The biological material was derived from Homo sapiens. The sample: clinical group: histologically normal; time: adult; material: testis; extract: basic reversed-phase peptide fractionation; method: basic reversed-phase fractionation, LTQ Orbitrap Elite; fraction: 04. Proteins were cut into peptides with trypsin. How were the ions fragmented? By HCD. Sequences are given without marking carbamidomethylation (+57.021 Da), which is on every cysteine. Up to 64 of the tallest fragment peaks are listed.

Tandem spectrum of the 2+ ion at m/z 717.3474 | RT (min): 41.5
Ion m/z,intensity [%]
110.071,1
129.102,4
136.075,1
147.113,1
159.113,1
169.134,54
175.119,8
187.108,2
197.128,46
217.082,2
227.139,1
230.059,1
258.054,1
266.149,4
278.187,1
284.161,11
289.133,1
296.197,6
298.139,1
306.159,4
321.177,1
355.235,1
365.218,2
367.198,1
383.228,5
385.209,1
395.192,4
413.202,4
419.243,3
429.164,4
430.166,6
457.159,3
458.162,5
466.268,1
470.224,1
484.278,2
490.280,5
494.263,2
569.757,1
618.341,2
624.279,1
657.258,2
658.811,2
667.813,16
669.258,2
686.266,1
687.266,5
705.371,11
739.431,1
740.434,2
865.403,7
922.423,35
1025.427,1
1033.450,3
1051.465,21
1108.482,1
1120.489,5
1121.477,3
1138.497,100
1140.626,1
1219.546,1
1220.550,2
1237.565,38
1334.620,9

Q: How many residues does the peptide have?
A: Peptide length = 13 residues.

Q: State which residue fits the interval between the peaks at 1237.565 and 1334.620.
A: Between the peaks lies a gap of 97.055, matching proline (P), for which the residue mass is 97.053.

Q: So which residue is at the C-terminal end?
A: Arginine, i.e. R.

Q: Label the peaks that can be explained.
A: 175.119 is y1 +R, 306.159 is y2 +M, 419.243 is y3 +L, 490.280 is y4 +A, 618.341 is y5 +Q, 705.371 is y6 +S, 865.403 is y7 +C, 922.423 is y8 +G, 1051.465 is y9 +E, 1138.497 is y10 +S, 569.757 is y10(2+), 1237.565 is y11 +V, 1334.620 is y12 +P, 667.813 is y12(2+), 197.128 is b2 +VP, 296.197 is b3 +V, 383.228 is b4 +S, 289.133 is y2-17, 1033.450 is y9-18, 1120.489 is y10-18, 1121.477 is y10-17, 1219.546 is y11-18, 1220.550 is y11-17, 658.811 is y12-18(2+), 278.187 is b3-18, 365.218 is b4-18, 494.263 is b5-18, 169.134 is a2, 355.235 is a4, 159.113 is VS-28 internal, 187.108 is VS internal, 217.082 is SE internal, 266.149 is PVS-18 internal, 284.161 is PVS internal, 413.202 is PVSE internal, 470.224 is PVSEG internal

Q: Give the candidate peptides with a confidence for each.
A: VPVSEGCSQALMR (0.99)

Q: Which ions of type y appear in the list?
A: y1, y2, y3, y4, y5, y6, y7, y8, y9, y10, y11 and y12.

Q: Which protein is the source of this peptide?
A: Glypican-2 (GPC2, Q8N158), residues 244 to 256.

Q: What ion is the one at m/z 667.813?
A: What appears at m/z 667.813 is y12(2+), namely the last 12 residues (PVSEGCSQALMR), charge 2+.

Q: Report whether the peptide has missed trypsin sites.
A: None.